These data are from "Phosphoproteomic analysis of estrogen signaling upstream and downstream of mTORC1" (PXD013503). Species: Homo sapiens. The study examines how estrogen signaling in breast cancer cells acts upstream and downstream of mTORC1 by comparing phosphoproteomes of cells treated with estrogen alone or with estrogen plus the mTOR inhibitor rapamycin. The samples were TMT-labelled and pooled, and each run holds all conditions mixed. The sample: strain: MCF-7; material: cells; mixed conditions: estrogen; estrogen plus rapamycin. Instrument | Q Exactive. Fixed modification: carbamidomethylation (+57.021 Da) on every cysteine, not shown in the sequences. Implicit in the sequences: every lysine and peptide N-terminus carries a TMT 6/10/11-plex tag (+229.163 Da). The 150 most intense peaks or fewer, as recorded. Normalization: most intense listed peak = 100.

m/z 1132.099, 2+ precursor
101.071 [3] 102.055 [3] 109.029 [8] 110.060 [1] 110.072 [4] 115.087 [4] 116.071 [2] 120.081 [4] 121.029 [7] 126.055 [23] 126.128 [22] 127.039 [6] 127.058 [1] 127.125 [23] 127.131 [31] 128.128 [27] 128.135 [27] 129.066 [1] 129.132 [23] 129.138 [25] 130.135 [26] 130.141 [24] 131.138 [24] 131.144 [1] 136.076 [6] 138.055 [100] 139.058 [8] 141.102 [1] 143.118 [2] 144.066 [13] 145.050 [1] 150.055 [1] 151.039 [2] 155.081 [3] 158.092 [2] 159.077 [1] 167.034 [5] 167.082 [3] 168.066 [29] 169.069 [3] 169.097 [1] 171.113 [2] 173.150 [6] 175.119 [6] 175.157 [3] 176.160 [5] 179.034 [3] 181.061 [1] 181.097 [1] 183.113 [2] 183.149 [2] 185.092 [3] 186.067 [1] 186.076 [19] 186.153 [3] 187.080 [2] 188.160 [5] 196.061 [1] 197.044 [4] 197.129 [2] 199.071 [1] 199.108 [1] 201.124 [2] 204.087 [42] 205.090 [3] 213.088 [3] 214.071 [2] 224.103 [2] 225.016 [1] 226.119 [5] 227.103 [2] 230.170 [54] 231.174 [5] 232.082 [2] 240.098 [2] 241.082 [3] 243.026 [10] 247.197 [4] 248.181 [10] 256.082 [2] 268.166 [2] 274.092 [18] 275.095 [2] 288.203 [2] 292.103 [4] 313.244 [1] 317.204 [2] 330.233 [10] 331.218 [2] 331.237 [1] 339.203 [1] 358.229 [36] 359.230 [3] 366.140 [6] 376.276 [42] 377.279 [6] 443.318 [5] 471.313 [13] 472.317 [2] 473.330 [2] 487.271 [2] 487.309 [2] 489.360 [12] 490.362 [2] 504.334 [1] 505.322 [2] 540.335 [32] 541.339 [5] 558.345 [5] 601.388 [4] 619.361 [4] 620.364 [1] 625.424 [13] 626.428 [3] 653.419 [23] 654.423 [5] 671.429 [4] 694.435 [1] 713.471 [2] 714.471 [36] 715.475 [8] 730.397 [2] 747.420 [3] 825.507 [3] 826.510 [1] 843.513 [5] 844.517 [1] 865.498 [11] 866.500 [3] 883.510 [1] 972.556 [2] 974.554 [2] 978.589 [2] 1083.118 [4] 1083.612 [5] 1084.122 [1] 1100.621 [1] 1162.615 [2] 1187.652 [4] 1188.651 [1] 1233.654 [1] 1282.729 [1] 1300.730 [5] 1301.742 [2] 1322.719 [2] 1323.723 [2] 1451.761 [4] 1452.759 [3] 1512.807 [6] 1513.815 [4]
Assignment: QIS[+79.9663]LPDLSQEEPQLK
Chance of being right: 99%
Modified residues: phosphorylation on S3
Molecular formula: C91[13C]8H166N21[15N]2O34P
Backbone bonds with an ion: 11 of 14
Protein match: Mitochondrial fission regulator 1 (MTFR1, Q15390)
Organism: Homo sapiens
Precursor neutral mass: 2262.183 Da
Matched peaks: 101.07 is immonium Q | 102.06 is immonium E | 126.13 is reporter | 127.13 is reporter | 127.13 is reporter | 128.13 is reporter | 128.14 is reporter | 129.13 is reporter | 129.14 is reporter | 130.14 is reporter | 130.14 is reporter | 131.14 is reporter | 131.14 is reporter | 230.17 is cleaved tag | 231.17 is cleaved tag isotope | 330.23 is a(1) | 331.24 is a(1) isotope | 339.20 is internal PQL | 358.23 is b(1) | 359.23 is b(1) isotope | 376.28 is y(1) | 377.28 is y(1) isotope | 443.32 is a(2) | 471.31 is b(2) | 472.32 is b(2) isotope | 489.36 is y(2) | 490.36 is y(2) isotope | 540.34 is b(3)-H3PO4 | 541.34 is b(3)-H3PO4 isotope | 653.42 is b(4)-H3PO4 | 654.42 is b(4)-H3PO4 isotope | 714.47 is y(4) | 715.48 is y(4) isotope | 825.51 is y(5)-H2O | 826.51 is y(5)-H2O isotope | 843.51 is y(5) | 844.52 is y(5) isotope | 865.50 is b(6)-H3PO4 | 866.50 is b(6)-H3PO4 isotope | 972.56 is y(6) | 978.59 is b(7)-H3PO4 | 1083.12 is precursor-H3PO4^2+ | 1083.61 is precursor-H3PO4^2+ isotope | 1084.12 is precursor-H3PO4^2+ 2nd isotope | 1100.62 is y(7) | 1187.65 is y(8) | 1188.65 is y(8) isotope | 1282.73 is y(9)-H2O | 1300.73 is y(9) | 1301.74 is y(9) isotope | 1322.72 is b(10)-H3PO4 | 1323.72 is b(10)-H3PO4 isotope | 1451.76 is b(11)-H3PO4 | 1452.76 is b(11)-H3PO4 isotope | 1512.81 is y(11) | 1513.82 is y(11) isotope